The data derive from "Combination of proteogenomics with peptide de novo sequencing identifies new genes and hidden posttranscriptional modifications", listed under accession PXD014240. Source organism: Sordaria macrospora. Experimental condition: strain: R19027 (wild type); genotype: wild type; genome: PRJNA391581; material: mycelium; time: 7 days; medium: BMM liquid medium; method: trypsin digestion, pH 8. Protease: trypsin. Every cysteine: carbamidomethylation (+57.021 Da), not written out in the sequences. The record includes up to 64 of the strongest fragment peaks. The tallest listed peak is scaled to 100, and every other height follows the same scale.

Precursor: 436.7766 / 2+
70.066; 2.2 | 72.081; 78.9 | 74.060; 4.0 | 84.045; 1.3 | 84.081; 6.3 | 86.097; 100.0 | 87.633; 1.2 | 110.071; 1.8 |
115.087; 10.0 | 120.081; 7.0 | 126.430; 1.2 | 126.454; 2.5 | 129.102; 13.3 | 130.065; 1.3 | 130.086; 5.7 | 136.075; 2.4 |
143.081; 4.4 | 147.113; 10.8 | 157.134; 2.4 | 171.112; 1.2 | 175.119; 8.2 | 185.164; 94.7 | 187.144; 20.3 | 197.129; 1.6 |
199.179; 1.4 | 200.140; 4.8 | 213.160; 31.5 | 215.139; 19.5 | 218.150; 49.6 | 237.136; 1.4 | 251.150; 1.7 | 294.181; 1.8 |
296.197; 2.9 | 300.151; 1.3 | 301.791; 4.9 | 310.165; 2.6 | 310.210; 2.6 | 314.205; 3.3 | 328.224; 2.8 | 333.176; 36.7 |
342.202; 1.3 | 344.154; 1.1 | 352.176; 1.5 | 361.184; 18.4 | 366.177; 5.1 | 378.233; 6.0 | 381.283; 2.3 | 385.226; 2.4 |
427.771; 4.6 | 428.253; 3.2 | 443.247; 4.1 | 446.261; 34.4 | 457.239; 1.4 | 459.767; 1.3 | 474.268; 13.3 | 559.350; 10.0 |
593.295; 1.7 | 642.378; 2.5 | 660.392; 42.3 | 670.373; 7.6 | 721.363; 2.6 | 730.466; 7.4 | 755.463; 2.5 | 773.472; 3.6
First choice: VLTIIN[+0.9840]AK (confidence 0.99)
Elemental formula: C40H73N9O12; Monoisotopic mass: 871.5379 Da; Error: +0.9 ppm; Explained intensity: 82%; Bonds covered: 7 of 7; Protein's organism: Sordaria macrospora
Fragment ions:
70.066; 2.2 n/a | 72.081; 78.9 immonium V | 74.060; 4.0 immonium T | 84.045; 1.3 n/a | 84.081; 6.3 immonium K-NH3 | 86.097; 100.0 immonium L/I | 87.633; 1.2 n/a | 110.071; 1.8 n/a |
115.087; 10.0 n/a | 120.081; 7.0 n/a | 126.430; 1.2 n/a | 126.454; 2.5 n/a | 129.102; 13.3 y1-H2O+ | 130.065; 1.3 n/a | 130.086; 5.7 y1-NH3+ | 136.075; 2.4 n/a |
143.081; 4.4 n/a | 147.113; 10.8 y1+ | 157.134; 2.4 n/a | 171.112; 1.2 n/a | 175.119; 8.2 n/a | 185.164; 94.7 a2+ | 187.144; 20.3 int LT-CO | 197.129; 1.6 int LT-H2O |
199.179; 1.4 n/a | 200.140; 4.8 y2-H2O+ | 213.160; 31.5 b2+ | 215.139; 19.5 int LT | 218.150; 49.6 y2+ | 237.136; 1.4 n/a | 251.150; 1.7 n/a | 294.181; 1.8 n/a |
296.197; 2.9 b3-H2O+ | 300.151; 1.3 n/a | 301.791; 4.9 n/a | 310.165; 2.6 n/a | 310.210; 2.6 int LTI-H2O | 314.205; 3.3 b3+ | 328.224; 2.8 int LTI | 333.176; 36.7 y3+ |
342.202; 1.3 int IIN[+0.9840] | 344.154; 1.1 n/a | 352.176; 1.5 n/a | 361.184; 18.4 n/a | 366.177; 5.1 n/a | 378.233; 6.0 y7-H2O++ | 381.283; 2.3 n/a | 385.226; 2.4 n/a |
427.771; 4.6 parent-H2O++ | 428.253; 3.2 y4-H2O+ | 443.247; 4.1 int TIIN[+0.9840] | 446.261; 34.4 y4+ | 457.239; 1.4 n/a | 459.767; 1.3 n/a | 474.268; 13.3 n/a | 559.350; 10.0 y5+ |
593.295; 1.7 n/a | 642.378; 2.5 y6-H2O+ | 660.392; 42.3 y6+ | 670.373; 7.6 n/a | 721.363; 2.6 n/a | 730.466; 7.4 n/a | 755.463; 2.5 y7-H2O+ | 773.472; 3.6 y7+